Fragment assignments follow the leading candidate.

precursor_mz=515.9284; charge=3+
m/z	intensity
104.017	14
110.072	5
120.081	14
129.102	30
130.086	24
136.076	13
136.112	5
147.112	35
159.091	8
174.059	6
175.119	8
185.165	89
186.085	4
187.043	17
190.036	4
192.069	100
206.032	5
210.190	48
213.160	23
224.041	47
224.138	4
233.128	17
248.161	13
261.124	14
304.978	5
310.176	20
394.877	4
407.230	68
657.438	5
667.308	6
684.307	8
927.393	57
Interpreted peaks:
| m/z | ion |
|---|---|
| 147.112 | y1 |
| 310.176 | y2 |
| 407.230 | y3 |
| 667.308 | y10 2+ |
| 213.160 | b2 |
| 129.102 | y1-H2O |
| 130.086 | y1-NH3 |
| 185.165 | a2 |
| 684.307 | internal PWRED |
| 136.076 | imm Y |
| 159.091 | imm W |
Putative peptide: VLPWREDQDPYK
Posterior probability: 0.90
Competing matches: none in contention
PTMs: none
Chemical formula: C71H104N18O21
Mass error: +0.7 ppm
Protein: Adenine DNA glycosylase (mutY, O31584)
Residues: 30-41
Measured neutral mass: 1544.763 Da
Residues whose order the peaks leave open: V1-L2, P3-D9

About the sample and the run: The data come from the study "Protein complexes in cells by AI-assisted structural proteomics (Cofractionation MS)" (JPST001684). Material from Bacillus subtilis subsp. subtilis str. 168 was analysed. Experimental condition: strain: 168. Protease used: trypsin. What were the spectra measured on? Q Exactive.